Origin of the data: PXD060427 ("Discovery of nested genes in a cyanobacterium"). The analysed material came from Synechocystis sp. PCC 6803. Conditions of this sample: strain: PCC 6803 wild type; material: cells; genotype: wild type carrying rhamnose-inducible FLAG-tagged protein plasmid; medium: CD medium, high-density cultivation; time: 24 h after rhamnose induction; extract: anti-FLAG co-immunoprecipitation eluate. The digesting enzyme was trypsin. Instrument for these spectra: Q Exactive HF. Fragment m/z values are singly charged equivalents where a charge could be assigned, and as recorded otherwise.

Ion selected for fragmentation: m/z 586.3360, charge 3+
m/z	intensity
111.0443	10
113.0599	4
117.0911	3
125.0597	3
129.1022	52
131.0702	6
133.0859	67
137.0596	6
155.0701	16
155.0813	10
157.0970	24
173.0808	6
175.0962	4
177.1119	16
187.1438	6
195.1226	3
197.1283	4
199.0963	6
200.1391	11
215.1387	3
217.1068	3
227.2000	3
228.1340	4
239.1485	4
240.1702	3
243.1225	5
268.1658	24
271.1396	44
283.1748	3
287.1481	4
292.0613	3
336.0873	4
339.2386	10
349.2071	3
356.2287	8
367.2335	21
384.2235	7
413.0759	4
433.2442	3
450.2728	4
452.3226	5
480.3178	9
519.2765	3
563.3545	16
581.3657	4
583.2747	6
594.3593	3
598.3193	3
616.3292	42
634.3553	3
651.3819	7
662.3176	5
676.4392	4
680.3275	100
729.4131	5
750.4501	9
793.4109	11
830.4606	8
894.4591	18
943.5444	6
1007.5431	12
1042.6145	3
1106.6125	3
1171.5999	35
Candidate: GVNLPGLVLTLPSM(ox)TTK - 0.99
Molecular formula: C78H137N19O24S | Theoretical neutral mass: 1755.9805 Da | Precursor mass error: +3.2 ppm | Cleavages seen: 10 of 16 | Species: Synechocystis sp. | Neutral mass: 1755.986 Da
Fragment ions:
m/z 129.1022: a2
m/z 155.0813: internal PG
m/z 157.0970: b2
m/z 187.1438: internal LT-CO
m/z 197.1283: internal LT-H2O
m/z 200.1391: internal NL-CO
m/z 215.1387: internal LT
m/z 228.1340: internal NL
m/z 268.1658: internal LPG
m/z 271.1396: b3
m/z 349.2071: y3
m/z 356.2287: a4
m/z 367.2335: internal PGLV
m/z 384.2235: b4
m/z 480.3178: internal PGLVL
m/z 519.2765: y5-CH4SO
m/z 581.3657: internal PGLVLT
m/z 583.2747: y5
m/z 616.3292: y6-CH4SO
m/z 634.3553: b7-NH3
m/z 651.3819: b7
m/z 662.3176: y6-H2O
m/z 680.3275: y6
m/z 729.4131: y7-CH4SO
m/z 750.4501: b8
m/z 793.4109: y7
m/z 830.4606: y8-CH4SO
m/z 894.4591: y8
m/z 943.5444: y9-CH4SO
m/z 1007.5431: y9
m/z 1042.6145: y10-CH4SO
m/z 1106.6125: y10